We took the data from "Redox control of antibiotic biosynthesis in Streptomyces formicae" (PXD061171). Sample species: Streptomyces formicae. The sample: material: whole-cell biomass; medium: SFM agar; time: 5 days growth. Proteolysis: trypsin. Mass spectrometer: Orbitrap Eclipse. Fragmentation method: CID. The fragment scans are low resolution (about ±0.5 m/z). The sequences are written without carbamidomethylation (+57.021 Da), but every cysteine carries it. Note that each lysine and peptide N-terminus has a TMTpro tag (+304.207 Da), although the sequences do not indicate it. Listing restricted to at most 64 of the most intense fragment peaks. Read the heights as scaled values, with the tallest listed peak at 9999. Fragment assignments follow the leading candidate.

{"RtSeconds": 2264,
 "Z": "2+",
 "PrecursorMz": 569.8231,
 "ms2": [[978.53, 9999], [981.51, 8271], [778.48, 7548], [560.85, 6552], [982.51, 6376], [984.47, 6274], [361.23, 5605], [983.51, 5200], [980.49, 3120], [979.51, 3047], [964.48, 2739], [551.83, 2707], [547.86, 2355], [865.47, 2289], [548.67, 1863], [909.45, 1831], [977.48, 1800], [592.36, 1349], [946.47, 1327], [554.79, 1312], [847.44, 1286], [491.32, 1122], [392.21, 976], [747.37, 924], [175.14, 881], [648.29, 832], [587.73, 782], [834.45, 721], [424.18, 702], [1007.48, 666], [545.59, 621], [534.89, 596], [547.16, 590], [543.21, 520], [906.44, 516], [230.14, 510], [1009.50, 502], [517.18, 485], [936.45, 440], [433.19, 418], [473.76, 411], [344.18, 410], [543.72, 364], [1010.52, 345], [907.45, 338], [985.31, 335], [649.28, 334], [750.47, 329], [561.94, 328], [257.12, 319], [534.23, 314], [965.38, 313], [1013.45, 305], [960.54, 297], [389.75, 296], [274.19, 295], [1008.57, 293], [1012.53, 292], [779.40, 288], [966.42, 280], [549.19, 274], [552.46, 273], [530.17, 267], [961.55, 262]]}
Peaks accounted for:
| m/z | ion |
|---|---|
| 175.14 | y1 |
| 257.12 | y2-NH3 |
| 274.19 | y2 |
| 344.18 | y3-NH3 |
| 361.23 | y3 |
| 392.21 | b1 |
| 491.32 | b2 |
| 530.17 | y5-NH3 |
| 560.85 | parent-H2O++ |
| 592.36 | b3 |
| 648.29 | y6 |
| 747.37 | y7 |
| 750.47 | a5 |
| 778.48 | b5 |
| 779.40 | b5 13C |
| 847.44 | b6-H2O |
| 865.47 | b6 |
| 946.47 | b7-H2O |
| 964.48 | b7 |
| 965.38 | b7 13C |
Ranked matches:
1. SVTGESVR	99%
Modified residues: only the fixed ones
Share of listed intensity explained: 35%
Cleavages seen: 6 of 7
Observed mass: 1137.632 Da